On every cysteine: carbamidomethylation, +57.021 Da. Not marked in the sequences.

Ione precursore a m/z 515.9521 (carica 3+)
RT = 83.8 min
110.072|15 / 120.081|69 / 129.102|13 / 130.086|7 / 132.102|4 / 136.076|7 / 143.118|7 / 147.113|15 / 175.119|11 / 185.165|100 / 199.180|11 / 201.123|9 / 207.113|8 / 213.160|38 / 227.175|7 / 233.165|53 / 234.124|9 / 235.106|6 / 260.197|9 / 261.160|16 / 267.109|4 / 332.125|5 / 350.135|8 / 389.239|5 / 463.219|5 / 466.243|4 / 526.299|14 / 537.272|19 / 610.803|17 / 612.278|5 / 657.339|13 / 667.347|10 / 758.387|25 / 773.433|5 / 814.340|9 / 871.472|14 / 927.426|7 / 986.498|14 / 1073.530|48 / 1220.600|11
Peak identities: 147.11 [y1], 260.20 [y2], 389.24 [y3], 526.30 [y4], 657.34 [y5], 758.39 [y6], 871.47 [y7], 986.50 [y8], 1073.53 [y9], 537.27 [y9(2+)], 1220.60 [y10], 610.80 [y10(2+)], 667.35 [y11(2+)], 213.16 [b2], 129.10 [y1-18], 130.09 [y1-17], 185.17 [a2], 199.18 [int IL-28], 207.11 [int FS-28], 227.18 [int IL], 233.17 [int LF-28], 235.11 [int FS], 261.16 [int LF], 267.11 [int HE], 332.13 [int FSD-18], 350.14 [int FSD], 463.22 [int LFSD], 110.07 [immonium H], 120.08 [immonium F]
Proposed peptides:
  VILFSDLTMHELK	confident
Modifications: none; Formula: C71H116N16O20S; Error: +4.7 ppm; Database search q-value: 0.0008; Source protein: Transcription elongation factor SPT5 (SUPT5H, O00267); Residues: 500-512; Taxon: Homo sapiens; Measured neutral mass: 1544.834 Da

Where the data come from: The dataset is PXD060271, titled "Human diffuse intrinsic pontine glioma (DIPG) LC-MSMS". Taxonomy: Homo sapiens. Experimental condition: material: cells; extract: anti-Flag immunoprecipitation. The proteins underwent trypsin digestion. Instrument used: Q Exactive HF. Fragmentation used: HCD.